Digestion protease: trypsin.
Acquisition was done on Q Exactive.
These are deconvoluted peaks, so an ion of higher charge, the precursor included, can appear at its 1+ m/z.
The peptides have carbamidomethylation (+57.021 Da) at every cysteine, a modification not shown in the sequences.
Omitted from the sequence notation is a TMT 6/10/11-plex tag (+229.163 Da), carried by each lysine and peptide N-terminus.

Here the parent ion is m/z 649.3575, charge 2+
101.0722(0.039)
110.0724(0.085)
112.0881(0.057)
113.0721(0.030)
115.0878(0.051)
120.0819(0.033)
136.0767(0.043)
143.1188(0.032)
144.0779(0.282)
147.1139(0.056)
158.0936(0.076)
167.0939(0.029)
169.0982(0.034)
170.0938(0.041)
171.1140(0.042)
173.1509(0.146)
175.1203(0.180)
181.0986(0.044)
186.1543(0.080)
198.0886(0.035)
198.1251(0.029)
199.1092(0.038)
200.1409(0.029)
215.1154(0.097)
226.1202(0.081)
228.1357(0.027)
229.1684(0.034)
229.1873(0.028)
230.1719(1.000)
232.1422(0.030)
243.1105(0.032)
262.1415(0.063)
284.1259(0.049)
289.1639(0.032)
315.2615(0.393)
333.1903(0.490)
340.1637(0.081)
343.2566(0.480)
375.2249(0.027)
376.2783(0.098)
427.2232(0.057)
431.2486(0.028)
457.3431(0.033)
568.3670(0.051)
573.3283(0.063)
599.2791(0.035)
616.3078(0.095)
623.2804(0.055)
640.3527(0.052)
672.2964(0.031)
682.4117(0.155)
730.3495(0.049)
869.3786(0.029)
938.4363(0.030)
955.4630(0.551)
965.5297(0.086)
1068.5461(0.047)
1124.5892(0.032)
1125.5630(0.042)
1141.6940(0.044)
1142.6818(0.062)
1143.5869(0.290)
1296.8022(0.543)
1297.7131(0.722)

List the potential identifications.
LPQNPADTGR
Conf.: confident, 99%

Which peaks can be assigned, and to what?
230.1719	cleaved tag
1297.7131	parent
955.4630	y9
333.1903	y3
343.2566	b1
315.2615	a1
175.1203	y1
682.4117	b4
215.1154	y2-NH3
616.3078	y6
965.5297	b7
340.1637	internal PQN
158.0936	y1-NH3
112.0881	immonium R-NH3
623.2804	internal PQNPAD
640.3527	parent-H2O^2
568.3670	b3
284.1259	internal PAD
730.3495	y7
101.0722	immonium Q
599.2791	y6-NH3
938.4363	y9-NH3
232.1422	y2

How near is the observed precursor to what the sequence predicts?
The theoretical value, m/z 649.3567, yields a relative error of +1.2 ppm.

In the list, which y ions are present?
y1, y2, y3, y6, y7 and y9.